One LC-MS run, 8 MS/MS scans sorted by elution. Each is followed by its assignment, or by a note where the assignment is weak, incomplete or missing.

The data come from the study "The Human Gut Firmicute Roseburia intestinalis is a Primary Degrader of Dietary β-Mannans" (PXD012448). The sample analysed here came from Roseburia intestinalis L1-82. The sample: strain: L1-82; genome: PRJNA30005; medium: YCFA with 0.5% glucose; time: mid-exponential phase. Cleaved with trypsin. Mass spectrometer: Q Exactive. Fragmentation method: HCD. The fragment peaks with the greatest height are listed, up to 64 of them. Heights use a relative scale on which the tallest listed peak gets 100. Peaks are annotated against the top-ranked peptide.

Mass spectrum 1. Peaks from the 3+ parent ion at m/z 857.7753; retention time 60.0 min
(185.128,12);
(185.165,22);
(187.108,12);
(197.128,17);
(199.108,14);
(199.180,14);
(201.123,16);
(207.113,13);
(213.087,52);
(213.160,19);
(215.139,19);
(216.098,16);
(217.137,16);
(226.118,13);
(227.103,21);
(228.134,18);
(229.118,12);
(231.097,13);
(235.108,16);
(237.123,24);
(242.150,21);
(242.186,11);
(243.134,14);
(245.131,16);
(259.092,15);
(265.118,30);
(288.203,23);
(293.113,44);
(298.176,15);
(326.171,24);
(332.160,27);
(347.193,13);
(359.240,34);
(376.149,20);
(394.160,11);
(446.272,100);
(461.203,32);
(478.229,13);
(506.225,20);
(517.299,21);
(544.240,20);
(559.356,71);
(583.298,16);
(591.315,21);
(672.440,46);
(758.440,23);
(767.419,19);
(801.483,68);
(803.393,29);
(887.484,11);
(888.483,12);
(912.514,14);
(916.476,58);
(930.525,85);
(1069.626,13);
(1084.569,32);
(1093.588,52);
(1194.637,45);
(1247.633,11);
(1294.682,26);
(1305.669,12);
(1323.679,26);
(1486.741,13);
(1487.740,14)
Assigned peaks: 288.20 = y2+ +IR | 359.24 = y3+ +A | 446.27 = y4+ +S | 559.36 = y5+ +L | 672.44 = y6+ +L | 801.48 = y7+ +E | 930.53 = y8+ +E | 1093.59 = y9+ +Y | 1194.64 = y10+ +T | 1323.68 = y11+ +E | 1486.74 = y12+ +Y | 242.19 = b2+ +IK | 591.32 = b5+ +ADY | 803.39 = b7+ +PD | 916.48 = b8+ +I | 1084.57 = b10+ +PA | 1247.63 = b11+ +Y | 912.51 = y8-H2O+ | 1305.67 = y11-H2O+ | 888.48 = a8+ | 185.13 = AI internal | 201.12 = LS internal | 207.11 = AY-CO internal | 213.09 = PD internal | 215.14 = EL-CO internal | 229.12 = DI internal | 231.10 = ET internal | 235.11 = AY internal | 237.12 = TY-CO internal | 243.13 = EL internal | 259.09 = EE internal | 265.12 = TY internal | 293.11 = YE internal | 326.17 = PDI internal | 332.16 = PAY internal | 376.15 = DYP internal | 394.16 = YET internal | 461.20 = PAYE internal | 478.23 = KADY internal | 1487.74 = y12+ isotope
Interpretation: IKADYPDIPAYETYEELLSAIR selected as M+1, 99%
Modifications: none | Measured neutral mass: 2570.304 Da (M+1 peak) | Stretches of unproven order: I1-K2, A3-Y5, P6-D7, P9-A10, I21-R22

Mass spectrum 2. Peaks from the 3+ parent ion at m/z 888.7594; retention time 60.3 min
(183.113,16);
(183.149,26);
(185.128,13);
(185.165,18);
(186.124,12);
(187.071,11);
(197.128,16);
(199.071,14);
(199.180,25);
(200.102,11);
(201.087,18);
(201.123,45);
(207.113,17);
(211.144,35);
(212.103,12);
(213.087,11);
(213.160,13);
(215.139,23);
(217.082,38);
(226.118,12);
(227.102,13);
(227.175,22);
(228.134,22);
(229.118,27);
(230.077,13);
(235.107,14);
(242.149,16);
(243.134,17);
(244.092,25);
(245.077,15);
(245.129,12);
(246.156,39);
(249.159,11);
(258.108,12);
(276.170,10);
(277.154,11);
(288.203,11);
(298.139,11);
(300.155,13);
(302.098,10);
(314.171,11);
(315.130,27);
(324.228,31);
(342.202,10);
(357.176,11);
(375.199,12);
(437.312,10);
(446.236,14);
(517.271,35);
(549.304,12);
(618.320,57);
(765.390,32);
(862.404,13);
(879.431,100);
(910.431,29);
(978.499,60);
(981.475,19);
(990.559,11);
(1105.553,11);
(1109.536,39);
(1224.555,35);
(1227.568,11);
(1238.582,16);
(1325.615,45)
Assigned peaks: 246.16 = y2+ +AR | 375.20 = y3+ +E | 446.24 = y4+ +A | 517.27 = y5+ +A | 618.32 = y6+ +T | 765.39 = y7+ +F | 879.43 = y8+ +N | 978.50 = y9+ +V | 1238.58 = y11+ +EM | 1325.62 = y12+ +S | 302.10 = b3+ +GN(deam)E | 910.43 = b8+ | 981.48 = b9+ +A | 1224.56 = b12+ +GAD | 862.40 = y8-NH3+ | 183.11 = IS-H2O internal | 187.07 = AD internal | 199.07 = SE-H2O internal | 200.10 = AGA internal | 201.09 = AE internal | 201.12 = IS internal | 207.11 = SF-CO internal | 217.08 = SE internal | 228.13 = VAG internal | 229.12 = DI internal | 235.11 = SF internal | 244.09 = GAD internal | 245.08 = N(deam)E internal | 276.17 = FK internal | 300.16 = ADI internal | 315.13 = AGAD internal | 357.18 = GADI internal
Interpretation: GN(deam)EFKSFVAGADISEMVNFTAAEAR selected as M+2, 90%
Modifications: deamidation on N2 | Measured neutral mass: 2663.256 Da (M+2 peak) | Stretches of unproven order: G1-E3, F4-V8, G10-D12, E15-M16, A24-R25

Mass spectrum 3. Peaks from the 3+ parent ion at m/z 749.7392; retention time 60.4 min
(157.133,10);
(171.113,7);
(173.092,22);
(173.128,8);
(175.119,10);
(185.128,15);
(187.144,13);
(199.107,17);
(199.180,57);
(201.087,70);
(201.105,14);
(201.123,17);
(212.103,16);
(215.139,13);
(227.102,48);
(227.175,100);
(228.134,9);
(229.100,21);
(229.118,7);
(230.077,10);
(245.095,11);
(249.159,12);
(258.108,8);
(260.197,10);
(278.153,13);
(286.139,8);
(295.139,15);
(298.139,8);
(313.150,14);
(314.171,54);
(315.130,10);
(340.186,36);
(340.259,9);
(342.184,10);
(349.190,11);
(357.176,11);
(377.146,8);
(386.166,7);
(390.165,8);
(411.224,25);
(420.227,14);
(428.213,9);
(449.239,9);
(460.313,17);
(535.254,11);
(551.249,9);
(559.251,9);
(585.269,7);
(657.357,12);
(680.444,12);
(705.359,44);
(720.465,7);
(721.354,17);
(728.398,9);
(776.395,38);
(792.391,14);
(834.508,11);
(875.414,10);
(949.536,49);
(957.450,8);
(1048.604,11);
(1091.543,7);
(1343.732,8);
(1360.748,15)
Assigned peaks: 260.20 = y2+ +IK | 187.14 = y3++ +L | 460.31 = y4+ +S | 720.47 = y6+ +FI | 834.51 = y7+ +N | 949.54 = y8+ +N(deam) | 1048.60 = y9+ +V | 1360.75 = y12+ +PNT | 201.09 = b2+ +AE | 314.17 = b3+ +L | 173.09 = a2+ | 295.14 = PNT-H2O internal | 313.15 = PNT internal | 340.19 = PEI internal | 377.15 = N(deam)NF internal | 390.17 = YPE internal | 411.22 = PEIA internal
Interpretation: AELYPEIAPNTVN(deam)NFISLIK, 95%
Modifications: deamidation on N13 | Measured neutral mass: 2246.196 Da | Stretches of unproven order: A1-E2, Y4-A8, P9-T11, F15-I16, I19-K20

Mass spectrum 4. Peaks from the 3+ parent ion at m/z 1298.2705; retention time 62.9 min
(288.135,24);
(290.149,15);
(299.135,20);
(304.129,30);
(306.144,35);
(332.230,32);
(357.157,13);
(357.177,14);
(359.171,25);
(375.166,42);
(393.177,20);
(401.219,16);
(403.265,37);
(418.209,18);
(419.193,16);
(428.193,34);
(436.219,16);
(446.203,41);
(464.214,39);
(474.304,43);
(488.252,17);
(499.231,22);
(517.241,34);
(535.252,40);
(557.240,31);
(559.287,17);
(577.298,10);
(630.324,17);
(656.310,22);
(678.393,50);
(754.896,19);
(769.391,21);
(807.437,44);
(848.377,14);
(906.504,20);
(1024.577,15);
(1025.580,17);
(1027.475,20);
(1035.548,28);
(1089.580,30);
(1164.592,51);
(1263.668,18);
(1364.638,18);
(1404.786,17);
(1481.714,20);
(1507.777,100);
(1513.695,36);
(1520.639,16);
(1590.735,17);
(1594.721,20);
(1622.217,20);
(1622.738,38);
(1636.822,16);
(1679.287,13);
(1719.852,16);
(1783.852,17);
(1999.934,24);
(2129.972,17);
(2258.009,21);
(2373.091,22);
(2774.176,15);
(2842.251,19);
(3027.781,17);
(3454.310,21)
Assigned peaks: 332.23 = y3+ +GKK | 403.27 = y4+ +A | 474.30 = y5+ +A | 678.39 = y7+ +GF | 807.44 = y8+ +E | 906.50 = y9+ +V | 1035.55 = y10+ +E | 1164.59 = y11+ +E | 1263.67 = y12+ +V | 1507.78 = y14+ +PF | 1636.82 = y15+ +E | 1783.85 = y16+ +M(ox) | 1999.93 = y18+ +SE | 2258.01 = y20+ +EE | 1513.70 = y28++ | 1622.22 = y30++ +GC(cam) | 464.21 = b5+ | 535.25 = b6+ +A | 1719.85 = y16-CH4SO+ | 1481.71 = y28-CH4SO++ | 299.14 = b4-H2O+ | 446.20 = b5-H2O+ | 517.24 = b6-H2O+ | 630.32 = b7-H2O+ | 436.22 = a5+ | 288.14 = SFA-H2O internal | 290.15 = FAA internal | 306.14 = SFA internal | 357.16 = PAMG internal | 357.18 = GAEV internal | 393.18 = ASSF internal | 428.19 = LGC(cam)P internal | 557.24 = PAMGAE internal
Interpretation: AASSFALGC(cam)PAMGAEVLEESEM(ox)EPFVEEVEGFAAGKK selected as M+2, 98%
Modifications: carbamidomethylation on C9 and oxidation on M22 | Measured neutral mass: 3891.790 Da (M+2 peak) | Stretches of unproven order: A1-F5, G8-C9, P10-L17, S20-E21, P24-F25, G31-F32, G35-K37

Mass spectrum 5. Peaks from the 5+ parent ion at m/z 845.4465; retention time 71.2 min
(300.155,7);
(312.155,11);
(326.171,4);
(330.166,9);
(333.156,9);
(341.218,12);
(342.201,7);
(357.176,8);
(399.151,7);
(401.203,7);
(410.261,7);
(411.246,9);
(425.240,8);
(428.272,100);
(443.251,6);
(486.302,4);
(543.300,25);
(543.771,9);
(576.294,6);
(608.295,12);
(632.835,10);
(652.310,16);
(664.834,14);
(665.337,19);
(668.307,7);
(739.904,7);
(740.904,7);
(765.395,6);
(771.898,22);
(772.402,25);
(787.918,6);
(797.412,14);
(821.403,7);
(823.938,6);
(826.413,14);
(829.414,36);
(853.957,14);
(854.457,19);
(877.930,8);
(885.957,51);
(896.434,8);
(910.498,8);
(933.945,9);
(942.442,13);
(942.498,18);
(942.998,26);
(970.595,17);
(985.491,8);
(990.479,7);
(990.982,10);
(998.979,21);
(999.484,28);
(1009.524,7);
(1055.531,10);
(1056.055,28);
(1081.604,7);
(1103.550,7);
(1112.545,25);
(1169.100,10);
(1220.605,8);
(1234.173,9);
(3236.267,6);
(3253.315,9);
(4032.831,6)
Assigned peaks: 428.27 = y3+ +PRR | 543.30 = y4+ +D | 826.41 = y7+ +PAD | 543.77 = y9++ +M(ox)L | 608.30 = y10++ +E | 664.83 = y11++ +L | 771.90 = y13++ +TL | 829.41 = y14++ +D | 885.96 = y15++ +I | 942.50 = y16++ +I | 1056.06 = y18++ +NI | 300.16 = b3+ +LGE | 401.20 = b4+ +T | 877.93 = b16++ | 942.44 = b17++ +E | 998.98 = b18++ +I | 1055.53 = b19++ +I | 1112.55 = b20++ +N | 1169.10 = b21++ +I | 410.26 = y3-H2O+ | 411.25 = y3-NH3+ | 576.29 = y10-CH4SO++ | 632.84 = y11-CH4SO++ | 739.90 = y13-CH4SO++ | 797.41 = y14-CH4SO++ | 853.96 = y15-CH4SO++ | 910.50 = y16-CH4SO++ | 990.48 = b18-NH3++ | 1103.55 = b20-H2O++ | 312.16 = IDT-H2O internal | 330.17 = IDT internal | 341.22 = IIN internal | 342.20 = IID internal | 357.18 = NIE internal | 399.15 = PADD internal | 443.25 = IIDT internal | 665.34 = y11++ isotope | 772.40 = y13++ isotope | 854.46 = y15-CH4SO++ isotope | 943.00 = y16++ isotope | 990.98 = b18-NH3++ isotope | 999.48 = b18++ isotope
Interpretation: LGETYNVGGHNEKQNIEIINIIIDTLLEM(ox)LPADDPRR selected as M+3, 90%
Modifications: oxidation on M29 | Measured neutral mass: 4222.196 Da (M+3 peak) | Stretches of unproven order: L1-E3, Y5-I16, T25-L26, M29-L30, P31-D33, P35-R37

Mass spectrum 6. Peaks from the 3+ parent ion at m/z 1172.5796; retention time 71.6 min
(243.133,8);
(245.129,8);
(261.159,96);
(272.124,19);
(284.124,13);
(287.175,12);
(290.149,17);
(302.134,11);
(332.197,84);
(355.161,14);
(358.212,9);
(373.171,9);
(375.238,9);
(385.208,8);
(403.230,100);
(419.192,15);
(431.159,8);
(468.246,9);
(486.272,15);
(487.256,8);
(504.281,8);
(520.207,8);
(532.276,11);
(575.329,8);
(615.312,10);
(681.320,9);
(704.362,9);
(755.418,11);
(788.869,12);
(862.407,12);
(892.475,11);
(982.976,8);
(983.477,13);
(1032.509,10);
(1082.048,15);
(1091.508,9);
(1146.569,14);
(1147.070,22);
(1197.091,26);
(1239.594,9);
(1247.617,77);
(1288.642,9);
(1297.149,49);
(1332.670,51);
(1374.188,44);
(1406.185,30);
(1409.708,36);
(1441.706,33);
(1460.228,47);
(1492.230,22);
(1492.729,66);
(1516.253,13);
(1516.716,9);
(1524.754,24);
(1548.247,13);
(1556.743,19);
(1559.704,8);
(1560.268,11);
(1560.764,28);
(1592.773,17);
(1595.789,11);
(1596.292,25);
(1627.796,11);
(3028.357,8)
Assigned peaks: 681.32 = y5+ | 788.87 = y13++ | 862.41 = y14++ +F | 982.98 = y16++ +QL | 1032.51 = y17++ +V | 1082.05 = y18++ +V | 1146.57 = y19++ +E | 1197.09 = y20++ +T | 1247.62 = y21++ +T | 1297.15 = y22++ +V | 1332.67 = y23++ +A | 1406.19 = y24++ +M(ox) | 1441.71 = y25++ +A | 1492.23 = y26++ +T | 1627.80 = y29++ +AAE | 261.16 = b2+ +LF | 332.20 = b3+ +A | 403.23 = b4+ +A | 532.28 = b5+ +E | 704.36 = b7+ +TA | 1556.74 = b28++ | 1559.70 = y13-NH3+ | 1288.64 = y22-NH3++ | 1374.19 = y24-CH4SO++ | 1409.71 = y25-CH4SO++ | 1460.23 = y26-CH4SO++ | 1595.79 = y29-CH4SO++ | 615.31 = b6-H2O+ | 1548.25 = b28-NH3++ | 375.24 = a4+ | 504.28 = a5+ | 272.12 = AAE internal | 284.12 = AET-H2O internal | 290.15 = FAA internal | 302.13 = AET internal | 373.17 = AAET internal | 419.19 = FAAE internal | 983.48 = y16++ isotope | 1147.07 = y19++ isotope | 1492.73 = y26++ isotope | 1596.29 = y29-CH4SO++ isotope
Interpretation: LFAAETAM(ox)AVTTEVVQLFGGYGYIREYDVER selected as M+1, 99%
Modifications: oxidation on M8 | Measured neutral mass: 3514.717 Da (M+1 peak) | Stretches of unproven order: L1-F2, Q16-L17, G19-E26, Y27-D28, V29-R31

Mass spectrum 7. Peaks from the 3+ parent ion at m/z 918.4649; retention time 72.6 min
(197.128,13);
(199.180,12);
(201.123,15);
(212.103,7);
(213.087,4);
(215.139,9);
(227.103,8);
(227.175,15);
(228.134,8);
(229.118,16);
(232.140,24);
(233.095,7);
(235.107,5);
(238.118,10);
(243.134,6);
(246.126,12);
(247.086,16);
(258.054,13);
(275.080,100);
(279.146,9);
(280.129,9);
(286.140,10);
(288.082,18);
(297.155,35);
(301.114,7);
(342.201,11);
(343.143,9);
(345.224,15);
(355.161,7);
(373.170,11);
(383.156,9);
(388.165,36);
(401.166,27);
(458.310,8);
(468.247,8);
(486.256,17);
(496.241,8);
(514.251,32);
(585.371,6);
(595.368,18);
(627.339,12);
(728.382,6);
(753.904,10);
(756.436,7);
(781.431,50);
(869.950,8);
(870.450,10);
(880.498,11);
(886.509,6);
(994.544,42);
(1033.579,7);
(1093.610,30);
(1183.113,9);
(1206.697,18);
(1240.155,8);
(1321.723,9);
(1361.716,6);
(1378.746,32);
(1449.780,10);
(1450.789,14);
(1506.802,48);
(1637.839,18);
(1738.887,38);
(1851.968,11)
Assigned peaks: 232.14 = y2+ +GR | 345.22 = y3+ +L | 458.31 = y4+ +L | 595.37 = y5+ +H | 781.43 = y7+ +GE | 880.50 = y8+ +V | 994.54 = y9+ +N | 1093.61 = y10+ +V | 1206.70 = y11+ +I | 1321.72 = y12+ +D | 1378.75 = y13+ +G | 1449.78 = y14+ +A | 1506.80 = y15+ +G | 753.90 = y15++ | 1637.84 = y16+ +M | 1738.89 = y17+ +T | 869.95 = y17++ | 1851.97 = y18+ +I | 1183.11 = y23++ | 275.08 = b2+ +NC(cam) | 388.17 = b3+ +I | 1361.72 = y13-NH3+ | 258.05 = b2-NH3+ | 247.09 = a2+ | 197.13 = IT-H2O internal | 199.18 = LL-CO internal | 201.12 = IN(deam)-CO internal | 215.14 = IT internal | 227.18 = LL internal | 229.12 = IN(deam) internal | 233.10 = TM internal | 286.14 = IN(deam)G internal | 288.08 = N(deam)GD internal | 301.11 = GAGD internal | 342.20 = DLL internal | 401.17 = IN(deam)GD internal | 870.45 = y17++ isotope | 1450.79 = y14+ isotope
Interpretation: NC(cam)IN(deam)GDLLITMGAGDIVNVGEHLLGR selected as M+1, 90%
Modifications: carbamidomethylation on C2 and deamidation on N4 | Measured neutral mass: 2752.373 Da (M+1 peak) | Stretches of unproven order: N1-C2, N4-L8, G20-E21, G25-R26

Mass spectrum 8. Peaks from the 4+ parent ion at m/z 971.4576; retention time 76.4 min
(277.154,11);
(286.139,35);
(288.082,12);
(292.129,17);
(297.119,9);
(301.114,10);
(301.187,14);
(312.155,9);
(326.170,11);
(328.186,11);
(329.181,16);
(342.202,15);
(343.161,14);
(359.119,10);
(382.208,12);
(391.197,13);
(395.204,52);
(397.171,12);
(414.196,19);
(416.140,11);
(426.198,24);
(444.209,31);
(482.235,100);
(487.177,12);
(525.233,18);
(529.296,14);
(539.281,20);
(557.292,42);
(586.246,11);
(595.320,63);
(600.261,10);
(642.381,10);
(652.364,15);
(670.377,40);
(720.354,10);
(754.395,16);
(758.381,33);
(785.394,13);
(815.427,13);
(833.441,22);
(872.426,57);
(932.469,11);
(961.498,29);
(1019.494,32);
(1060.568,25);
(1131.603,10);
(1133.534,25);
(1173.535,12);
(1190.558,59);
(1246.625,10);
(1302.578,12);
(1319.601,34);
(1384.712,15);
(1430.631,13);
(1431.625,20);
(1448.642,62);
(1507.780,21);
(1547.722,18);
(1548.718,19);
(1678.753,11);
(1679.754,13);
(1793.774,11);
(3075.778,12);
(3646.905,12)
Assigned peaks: 395.20 = y3+ +YGR | 482.24 = y4+ +S | 595.32 = y5+ +L | 758.38 = y6+ +Y | 872.43 = y7+ +N | 1019.49 = y8+ +F | 1133.53 = y9+ +N | 1190.56 = y10+ +G | 1319.60 = y11+ +E | 1448.64 = y12+ +E | 1547.72 = y13+ +V | 1678.75 = y14+ +M | 1793.77 = y15+ +D | 329.18 = b4+ | 444.21 = b5+ +D | 557.29 = b6+ +I | 670.38 = b7+ +L | 833.44 = b8+ +Y | 961.50 = b9+ +Q | 1060.57 = b10+ +V | 1131.60 = b11+ +A | 1246.63 = b12+ +D | 1173.54 = y10-NH3+ | 1302.58 = y11-NH3+ | 1430.63 = y12-H2O+ | 1431.63 = y12-NH3+ | 426.20 = b5-H2O+ | 539.28 = b6-H2O+ | 652.36 = b7-H2O+ | 815.43 = b8-H2O+ | 301.19 = a4+ | 529.30 = a6+ | 642.38 = a7+ | 277.15 = LY internal | 286.14 = AVD internal | 288.08 = DGD internal | 292.13 = YQ internal | 301.11 = GDQ internal | 328.19 = VDI internal | 342.20 = DIL internal | 343.16 = GAVD internal | 359.12 = ADGD internal | 391.20 = YQV internal | 414.20 = QVAD internal | 416.14 = DGDQ internal | 1548.72 = y13+ isotope | 1679.75 = y14+ isotope
Interpretation: TGAVDILYQVADGDQIEQGLDMVEEGNFNYLSYGR selected as M+3, 70%; TGAVDILYQVADGDQ(deam)IEQGLDMVEEGNFNYLSYGR selected as M+2, 15%; TGAVDILYQVADGDQIEQ(deam)GLDMVEEGNFNYLSYGR selected as M+2, 15%
Either deamidation, or the instrument picked a heavier isotope.
Measured neutral mass: 3881.801 Da (M+3 peak)